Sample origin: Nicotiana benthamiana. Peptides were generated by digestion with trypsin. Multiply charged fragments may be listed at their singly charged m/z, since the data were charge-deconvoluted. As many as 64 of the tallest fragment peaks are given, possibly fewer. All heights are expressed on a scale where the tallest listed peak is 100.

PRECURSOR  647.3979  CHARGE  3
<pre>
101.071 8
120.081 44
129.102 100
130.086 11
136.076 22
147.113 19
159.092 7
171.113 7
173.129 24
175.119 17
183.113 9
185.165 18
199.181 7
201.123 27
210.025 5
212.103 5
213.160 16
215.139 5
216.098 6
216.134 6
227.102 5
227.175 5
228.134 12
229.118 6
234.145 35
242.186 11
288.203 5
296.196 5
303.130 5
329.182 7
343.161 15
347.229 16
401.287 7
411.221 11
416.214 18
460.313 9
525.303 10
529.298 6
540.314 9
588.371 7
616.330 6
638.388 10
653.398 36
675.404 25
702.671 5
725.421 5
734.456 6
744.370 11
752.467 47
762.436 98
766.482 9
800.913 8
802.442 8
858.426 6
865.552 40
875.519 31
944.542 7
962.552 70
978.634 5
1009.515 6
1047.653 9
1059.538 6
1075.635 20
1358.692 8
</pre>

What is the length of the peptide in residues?
19 residues long.

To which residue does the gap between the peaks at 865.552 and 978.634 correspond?
The gap is 113.082, which matches leucine or isoleucine (L/I), residue mass 113.084.

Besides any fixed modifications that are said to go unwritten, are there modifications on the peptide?
No modifications to list.

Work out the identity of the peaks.
147.113,y1
234.145,y2
347.229,y3
460.313,y4
588.371,y5
675.404,y6
762.436,y7
875.519,y8
962.552,y9
1075.635,y10
213.160,b2
653.398,b7
752.467,b8
865.552,b9
978.634,b10
129.102,y1-H2O
130.086,y1-NH3
216.134,y2-H2O
944.542,y9-H2O
734.456,b8-H2O
1047.653,b11-H2O
185.165,a2
173.129,int TV-CO
183.113,int TV-H2O
199.181,int LL-CO
201.123,int TV
212.103,int PGG
216.098,int SQ
227.175,int LL
242.186,int LK
303.130,int SSQ
329.182,int SQL
416.214,int LSSQ
525.303,int PGGTVL
101.071,Imm-Q

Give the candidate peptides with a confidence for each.
VLKPGGTVLLSLSSQLISK
Probability: 0.99

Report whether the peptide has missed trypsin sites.
None were missed.

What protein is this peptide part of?
Anamorsin homolog (LOC104229545, A0A1U7X0V1, Nicotiana sylvestris), residues 84 to 102 (other genes whose proteins hold it: 4).

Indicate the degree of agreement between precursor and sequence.
+0.1 ppm, based on a calculated m/z of 647.3979.

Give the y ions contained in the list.
y1, y2, y3, y4, y5, y6, y7, y8, y9 and y10.